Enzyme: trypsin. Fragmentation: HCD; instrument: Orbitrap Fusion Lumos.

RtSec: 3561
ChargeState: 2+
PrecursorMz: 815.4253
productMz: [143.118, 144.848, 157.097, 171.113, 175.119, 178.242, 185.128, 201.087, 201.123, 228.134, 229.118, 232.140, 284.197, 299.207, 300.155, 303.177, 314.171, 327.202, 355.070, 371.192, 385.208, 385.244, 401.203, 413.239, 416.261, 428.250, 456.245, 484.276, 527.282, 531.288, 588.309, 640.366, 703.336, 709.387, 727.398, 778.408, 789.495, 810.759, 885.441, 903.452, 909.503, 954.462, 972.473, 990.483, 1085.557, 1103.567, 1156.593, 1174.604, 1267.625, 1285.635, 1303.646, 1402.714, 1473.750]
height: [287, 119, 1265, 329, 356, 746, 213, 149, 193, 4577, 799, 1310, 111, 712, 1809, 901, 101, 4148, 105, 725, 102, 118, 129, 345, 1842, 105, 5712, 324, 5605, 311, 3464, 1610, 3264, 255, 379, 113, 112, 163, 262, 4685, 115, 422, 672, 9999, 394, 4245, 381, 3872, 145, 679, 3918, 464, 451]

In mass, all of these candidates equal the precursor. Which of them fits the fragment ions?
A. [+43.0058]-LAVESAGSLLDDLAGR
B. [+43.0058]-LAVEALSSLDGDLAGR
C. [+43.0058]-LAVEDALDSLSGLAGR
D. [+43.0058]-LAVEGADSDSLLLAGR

Option B.

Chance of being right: 0.90
Peak assignments: 143.12 is int(AV-28) | 157.10 is b1 | 171.11 is int(AV) | 175.12 is y1 | 185.13 is int(AL) | 201.09 is int(EA) | 201.12 is int(LS) | 228.13 is b2 | 229.12 is int(VE) | 232.14 is y2 | 299.21 is a3 | 300.16 is int(AVE) | 303.18 is y3 | 314.17 is int(EAL) | 327.20 is b3 | 371.19 is int(AVEA) | 401.20 is int(EALS) | 413.24 is int(VEAL) | 416.26 is y4 | 428.25 is a4 | 456.25 is b4 | 527.28 is b5 | 531.29 is y5 | 588.31 is y6 | 640.37 is b6 | 703.34 is y7 | 709.39 is b7-18 | 727.40 is b7 | 885.44 is y9-18 | 903.45 is y9 | 909.50 is b9-18 | 972.47 is y10-18 | 990.48 is y10 | 1085.56 is y11-18 | 1103.57 is y11 | 1156.59 is y12-18 | 1174.60 is y12 | 1285.64 is y13-18 | 1303.65 is y13 | 1402.71 is y14 | 1473.75 is y15